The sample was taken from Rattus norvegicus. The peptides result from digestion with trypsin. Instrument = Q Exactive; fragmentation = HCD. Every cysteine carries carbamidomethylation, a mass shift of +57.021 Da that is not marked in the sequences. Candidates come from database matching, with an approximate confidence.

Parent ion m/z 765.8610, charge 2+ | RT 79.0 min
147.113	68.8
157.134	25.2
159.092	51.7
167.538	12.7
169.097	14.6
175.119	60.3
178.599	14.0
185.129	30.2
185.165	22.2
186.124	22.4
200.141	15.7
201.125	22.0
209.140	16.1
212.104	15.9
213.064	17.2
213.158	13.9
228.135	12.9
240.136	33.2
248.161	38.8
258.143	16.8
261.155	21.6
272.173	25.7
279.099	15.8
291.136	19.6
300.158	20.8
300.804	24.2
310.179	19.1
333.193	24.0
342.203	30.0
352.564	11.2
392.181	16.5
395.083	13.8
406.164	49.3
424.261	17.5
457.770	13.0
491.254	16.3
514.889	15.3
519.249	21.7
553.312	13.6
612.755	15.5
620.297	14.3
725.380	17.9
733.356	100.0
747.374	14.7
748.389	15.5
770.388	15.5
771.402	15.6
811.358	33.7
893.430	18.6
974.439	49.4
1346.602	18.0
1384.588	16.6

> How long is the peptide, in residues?
Length: 12 residues.

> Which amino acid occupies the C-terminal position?
Lysine (K).

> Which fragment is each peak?
- 147.113: y_1
- 157.134: a_2
- 159.092: immonium W
- 185.129: b_2
- 300.158: b_3
- 333.193: y_2
- 811.358: y_6
- 974.439: y_7
- 1346.602: y_10
- 1384.588: b_11

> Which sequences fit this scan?
  IADEKYN(deam)DTFWK [90%]

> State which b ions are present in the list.
b2, b3 and b11.

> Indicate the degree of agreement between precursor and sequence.
The mass error is +2.4 ppm, as the calculated m/z is 765.8592.